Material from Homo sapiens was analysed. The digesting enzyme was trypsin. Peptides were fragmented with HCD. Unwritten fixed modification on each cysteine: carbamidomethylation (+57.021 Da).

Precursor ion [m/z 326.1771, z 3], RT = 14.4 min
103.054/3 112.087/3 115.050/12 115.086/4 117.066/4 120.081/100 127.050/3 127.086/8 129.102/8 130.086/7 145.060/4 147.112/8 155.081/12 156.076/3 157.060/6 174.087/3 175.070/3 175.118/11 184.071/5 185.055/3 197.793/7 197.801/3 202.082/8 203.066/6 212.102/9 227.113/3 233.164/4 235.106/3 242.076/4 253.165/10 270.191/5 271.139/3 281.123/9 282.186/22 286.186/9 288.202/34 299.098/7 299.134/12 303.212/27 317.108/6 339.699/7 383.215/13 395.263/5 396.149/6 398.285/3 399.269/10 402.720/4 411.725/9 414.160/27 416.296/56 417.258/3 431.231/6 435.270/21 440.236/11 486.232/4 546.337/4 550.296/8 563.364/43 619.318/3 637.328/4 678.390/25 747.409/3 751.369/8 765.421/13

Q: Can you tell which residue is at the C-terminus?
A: K = lysine.

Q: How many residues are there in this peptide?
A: 9 residues.

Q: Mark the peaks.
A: 120.081: immonium F, 416.296: y3, 563.364: y4, 414.160: b5, 303.212: y2, 678.390: y5, 282.186: y4^2+, 383.215: y6^2+, 765.421: y6, 155.081: b2, 115.050: internal-GG, 299.134: b4, 440.236: y8^2+, 399.269: y3-NH3, 212.102: b3, 286.186: y2-NH3, 411.725: y7^2+, 281.123: b4-H2O, 129.102: y1-H2O, 127.086: a2, 202.082: internal-GGS, 147.112: y1, 130.086: y1-NH3, 339.699: y5^2+, 396.149: b5-H2O, 317.108: internal-GGSD, 431.231: y8-H2O^2+, 203.066: internal-SD, 184.071: internal-GGS-H2O, 270.191: internal-LR, 145.060: internal-GS, 546.337: y4-NH3, 117.066: internal-GS-CO, 402.720: y7-H2O^2+, 398.285: y3-H2O, 747.409: y6-H2O, 417.258: internal-FLR, 127.050: internal-GS-H2O, 271.139: a4, 175.070: internal-SD-CO, 112.087: immonium R-NH3, 185.055: internal-SD-H2O

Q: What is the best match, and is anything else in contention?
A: PGGSDFLRK
Chance of being right: 0.99

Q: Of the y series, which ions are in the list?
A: y1, y2, y3, y4, y5, y6, y7 and y8.

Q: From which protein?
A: cAMP-regulated phosphoprotein 19 (ARPP19, P56211), residues 43 to 51.